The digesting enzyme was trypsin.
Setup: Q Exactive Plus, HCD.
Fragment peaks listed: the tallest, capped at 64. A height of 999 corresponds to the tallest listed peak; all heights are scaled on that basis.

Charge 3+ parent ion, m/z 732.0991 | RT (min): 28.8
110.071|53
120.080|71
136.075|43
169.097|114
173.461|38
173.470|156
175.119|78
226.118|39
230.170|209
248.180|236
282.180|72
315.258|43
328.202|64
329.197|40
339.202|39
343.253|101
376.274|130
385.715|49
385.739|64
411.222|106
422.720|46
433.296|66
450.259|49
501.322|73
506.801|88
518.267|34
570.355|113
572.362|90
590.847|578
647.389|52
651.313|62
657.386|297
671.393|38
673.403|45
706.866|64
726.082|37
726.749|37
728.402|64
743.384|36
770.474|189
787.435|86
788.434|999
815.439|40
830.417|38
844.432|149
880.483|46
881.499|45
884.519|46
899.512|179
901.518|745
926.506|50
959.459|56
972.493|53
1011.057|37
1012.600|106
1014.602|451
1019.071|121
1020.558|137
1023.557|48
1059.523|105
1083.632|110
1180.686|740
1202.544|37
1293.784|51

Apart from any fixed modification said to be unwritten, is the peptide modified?
Yes. What should be reported: a TMT 6/10/11-plex tag on the N-terminus, carbamidomethylation on H15 and a TMT 6/10/11-plex tag on K16.

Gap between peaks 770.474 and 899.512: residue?
The residue mass of glutamate (E) is 129.043, which matches the gap of 129.038.

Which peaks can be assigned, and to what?
immonium H at 110.071 | int. PA at 169.097 | whole tag at 230.170 | int. IPA at 282.180 | a1 at 315.258 | y3²⁺ at 329.197 | b1 at 343.253 | y1 at 376.274 | y4²⁺ at 385.739 | int. PALE at 411.222 | y5²⁺ at 450.259 | b3 at 501.322 | y6²⁺ at 506.801 | y2 at 570.355 | b4 at 572.362 | y8²⁺ at 590.847 | y9²⁺ at 647.389 | y3 at 657.386 | b5 at 673.403 | y4 at 770.474 | b6 at 788.434 | y5-H2O at 881.499 | y5 at 899.512 | b7 at 901.518 | y6 at 1012.600 | b8 at 1014.602 | y7 at 1083.632 | y8 at 1180.686

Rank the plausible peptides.
(tmt)-ISAATDIIPALEISH(cam)K(tmt)
Match confidence: 0.90

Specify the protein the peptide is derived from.
Mitochondrial heat shock protein 60-like protein (CTHT_0006080, G0RYB3, Chaetomium thermophilum), residues 253 to 268.

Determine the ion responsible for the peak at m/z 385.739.
You are looking at y4²⁺ at m/z 385.739, which corresponds to the last 4 residues (ISHK), charge 2+.